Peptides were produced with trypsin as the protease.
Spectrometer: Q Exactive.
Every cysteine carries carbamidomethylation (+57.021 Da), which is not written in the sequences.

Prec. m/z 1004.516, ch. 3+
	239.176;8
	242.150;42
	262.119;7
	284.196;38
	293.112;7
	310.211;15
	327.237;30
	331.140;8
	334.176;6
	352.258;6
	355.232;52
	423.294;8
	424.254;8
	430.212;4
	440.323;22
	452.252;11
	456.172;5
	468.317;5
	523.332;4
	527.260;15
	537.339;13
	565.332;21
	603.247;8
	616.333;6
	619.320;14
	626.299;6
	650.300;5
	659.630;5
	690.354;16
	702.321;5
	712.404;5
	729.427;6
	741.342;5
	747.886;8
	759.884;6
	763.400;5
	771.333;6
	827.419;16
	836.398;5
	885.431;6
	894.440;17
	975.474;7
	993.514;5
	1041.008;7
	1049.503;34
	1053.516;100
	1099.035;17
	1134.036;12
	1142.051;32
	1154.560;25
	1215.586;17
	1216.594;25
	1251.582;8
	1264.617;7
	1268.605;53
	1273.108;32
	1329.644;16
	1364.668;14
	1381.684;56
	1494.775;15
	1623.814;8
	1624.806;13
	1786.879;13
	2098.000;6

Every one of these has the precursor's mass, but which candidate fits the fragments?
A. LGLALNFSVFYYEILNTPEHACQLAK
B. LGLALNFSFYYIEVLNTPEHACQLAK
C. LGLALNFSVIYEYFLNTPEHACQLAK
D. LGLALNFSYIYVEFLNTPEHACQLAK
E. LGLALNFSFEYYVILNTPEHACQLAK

LGLALNFSVFYYEILNTPEHACQLAK, option A. Matched b and y ion counts: 20 for A, 15 for B, 15 for C, 15 for D and 17 for E.

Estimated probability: 99%
Annotation: {"619.320": "y5", "690.354": "y6", "827.419": "y7", "1053.516": "y9", "527.260": "y9(2+)", "1154.560": "y10", "1268.605": "y11", "1381.684": "y12", "1494.775": "y13", "747.886": "y13(2+)", "1623.814": "y14", "1786.879": "y15", "975.474": "y16(2+)", "1142.051": "y19(2+)", "1215.586": "y20(2+)", "1364.668": "y23(2+)", "284.196": "b3", "355.232": "b4", "468.317": "b5", "729.427": "b7", "1251.582": "y11-NH3", "626.299": "y11-NH3(2+)", "885.431": "y15-NH3(2+)", "565.332": "b6-NH3", "712.404": "b7-NH3", "327.237": "a4", "440.323": "a5", "242.150": "QL internal", "262.119": "NF internal", "293.112": "YE internal", "334.176": "FSV internal", "603.247": "FYYE internal", "1624.806": "y14 iso1"}